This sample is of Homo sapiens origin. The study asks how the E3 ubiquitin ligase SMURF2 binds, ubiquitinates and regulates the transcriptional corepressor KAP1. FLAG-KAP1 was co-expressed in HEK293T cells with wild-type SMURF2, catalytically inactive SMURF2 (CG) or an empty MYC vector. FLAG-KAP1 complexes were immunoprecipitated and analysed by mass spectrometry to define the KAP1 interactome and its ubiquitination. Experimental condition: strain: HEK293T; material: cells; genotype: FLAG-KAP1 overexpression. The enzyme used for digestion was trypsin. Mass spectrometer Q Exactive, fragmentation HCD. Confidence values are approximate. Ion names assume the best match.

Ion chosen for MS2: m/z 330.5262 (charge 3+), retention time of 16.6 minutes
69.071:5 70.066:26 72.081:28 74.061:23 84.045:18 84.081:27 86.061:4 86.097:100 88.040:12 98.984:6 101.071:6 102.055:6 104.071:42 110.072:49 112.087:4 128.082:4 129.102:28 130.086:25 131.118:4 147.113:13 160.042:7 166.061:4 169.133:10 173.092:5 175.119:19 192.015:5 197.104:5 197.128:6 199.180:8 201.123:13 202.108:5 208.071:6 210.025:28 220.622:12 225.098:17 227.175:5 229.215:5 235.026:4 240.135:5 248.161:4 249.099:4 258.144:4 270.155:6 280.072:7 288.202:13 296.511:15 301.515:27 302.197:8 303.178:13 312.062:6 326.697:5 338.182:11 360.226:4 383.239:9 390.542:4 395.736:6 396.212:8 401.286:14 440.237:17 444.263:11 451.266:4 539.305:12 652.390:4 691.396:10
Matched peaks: 72.081 [imm V], 84.045 [imm Q-NH3], 86.097 [imm L/I], 101.071 [imm Q], 110.072 [imm H], 112.087 [imm R-NH3], 175.119 [y1+], 197.104 [a2+], 220.622 [y3++], 225.098 [b2+], 270.155 [y4++], 301.515 [y7+++], 303.178 [y2+], 326.697 [y5++], 338.182 [b3+], 383.239 [y6++], 440.237 [y3+], 451.266 [b4+], 539.305 [y4+], 652.390 [y5+]
Likeliest peptide: SHLLVHQR [80%] / SHLIVHQR [20%]
Leucine and isoleucine cannot be told apart here.